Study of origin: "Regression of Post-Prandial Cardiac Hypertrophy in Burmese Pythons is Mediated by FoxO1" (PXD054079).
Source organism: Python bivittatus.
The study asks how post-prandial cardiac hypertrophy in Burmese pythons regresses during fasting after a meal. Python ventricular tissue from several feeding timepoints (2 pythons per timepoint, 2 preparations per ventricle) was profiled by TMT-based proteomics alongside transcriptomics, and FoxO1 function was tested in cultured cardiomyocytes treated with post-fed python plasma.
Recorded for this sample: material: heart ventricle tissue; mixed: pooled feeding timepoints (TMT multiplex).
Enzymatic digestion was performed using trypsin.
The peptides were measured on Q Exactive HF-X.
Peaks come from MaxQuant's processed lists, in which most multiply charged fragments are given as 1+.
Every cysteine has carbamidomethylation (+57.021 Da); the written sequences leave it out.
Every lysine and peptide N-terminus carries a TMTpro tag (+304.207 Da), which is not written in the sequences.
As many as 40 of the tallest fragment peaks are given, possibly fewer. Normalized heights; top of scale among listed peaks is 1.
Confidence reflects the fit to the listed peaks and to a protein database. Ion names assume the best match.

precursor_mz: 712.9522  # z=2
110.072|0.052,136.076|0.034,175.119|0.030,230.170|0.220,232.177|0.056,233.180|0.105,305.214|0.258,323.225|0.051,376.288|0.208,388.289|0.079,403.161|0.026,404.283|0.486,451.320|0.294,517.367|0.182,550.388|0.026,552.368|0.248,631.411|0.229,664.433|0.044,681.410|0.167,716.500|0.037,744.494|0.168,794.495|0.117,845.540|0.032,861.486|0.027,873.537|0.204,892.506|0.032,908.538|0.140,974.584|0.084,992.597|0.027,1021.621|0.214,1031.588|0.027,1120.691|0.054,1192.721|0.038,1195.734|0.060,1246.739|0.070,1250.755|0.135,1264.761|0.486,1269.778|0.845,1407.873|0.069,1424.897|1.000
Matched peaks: 451.320 = y1, 552.368 = y2, 681.410 = y3, 794.495 = y4, 908.538 = y5, 1021.621 = y6, 404.283 = b1, 517.367 = b2, 631.411 = b3, 744.494 = b4, 873.537 = b5, 974.584 = b6, 376.288 = a1, 716.500 = a4, 845.540 = a5, 1424.897 = precursor, 305.214 = cleaved tag
ID: VLNLETK
How sure: 99%
Elemental formula: C52[13C]14H115N11[15N]4O18; Precursor mass error: +0.2 ppm; Bonds covered: 6 of 6; Observed mass: 1423.890 Da; Order taken from the database: none